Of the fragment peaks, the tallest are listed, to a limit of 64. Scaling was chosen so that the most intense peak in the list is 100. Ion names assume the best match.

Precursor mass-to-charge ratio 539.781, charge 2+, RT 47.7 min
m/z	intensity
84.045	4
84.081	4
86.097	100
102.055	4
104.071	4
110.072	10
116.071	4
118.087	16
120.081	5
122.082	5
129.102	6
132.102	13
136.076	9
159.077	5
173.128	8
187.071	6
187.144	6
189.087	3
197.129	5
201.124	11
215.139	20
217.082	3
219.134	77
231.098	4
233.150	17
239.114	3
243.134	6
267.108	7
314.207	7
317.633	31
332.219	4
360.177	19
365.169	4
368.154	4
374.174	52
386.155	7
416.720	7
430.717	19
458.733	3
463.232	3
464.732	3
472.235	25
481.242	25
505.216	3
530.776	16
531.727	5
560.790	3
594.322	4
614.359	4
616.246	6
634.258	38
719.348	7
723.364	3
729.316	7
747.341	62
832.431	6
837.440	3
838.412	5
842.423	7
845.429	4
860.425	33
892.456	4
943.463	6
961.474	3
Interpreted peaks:
y1 +V: 118.09
y2 +T: 219.13
y3 +L: 332.22
b2 +HE: 267.11
b4 +HT: 505.22
b5 +E: 634.26
b5 2+: 317.63
b6 +I: 747.34
b6 2+: 374.17
b7 +L: 860.43
b7 2+: 430.72
b8 +T: 961.47
b8 2+: 481.24
y2-H2O: 201.12
y3-H2O: 314.21
b3-H2O: 386.16
b5-H2O: 616.25
b6-H2O 2+: 365.17
b7-H2O: 842.42
b8-H2O: 943.46
b8-H2O 2+: 472.24
a2: 239.11
a6: 719.35
a7: 832.43
prec-H2O 2+: 530.78
internal-LT-CO: 187.14
internal-LT-H2O: 197.13
internal-LT: 215.14
internal-TE: 231.10
internal-EI: 243.13
internal-EHT: 368.15
imm. E-H2O: 84.05
imm. L/I: 86.10
imm. E: 102.06
imm. H: 110.07
Leading candidate: HEHTEILTV
P(correct): 0.99
Calculated monoisotopic mass: 1077.5455 Da; Explained intensity: 79%; Bonds covered: 6 of 8; Protein's organism: Homo sapiens; Order taken from the database: H1-E2, H3-T4

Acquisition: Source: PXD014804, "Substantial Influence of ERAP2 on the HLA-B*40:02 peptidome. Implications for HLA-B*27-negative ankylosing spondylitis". Sample: Homo sapiens. Sample conditions: strain: HMy2.C1R transfected with HLA-B*40:02; material: B lymphoblastoid cells; extract: HLA class I-bound peptides (W6/32 immunoaffinity, acid elution). The peptides were measured without protease digestion. Spectra were recorded on Q Exactive using HCD fragmentation.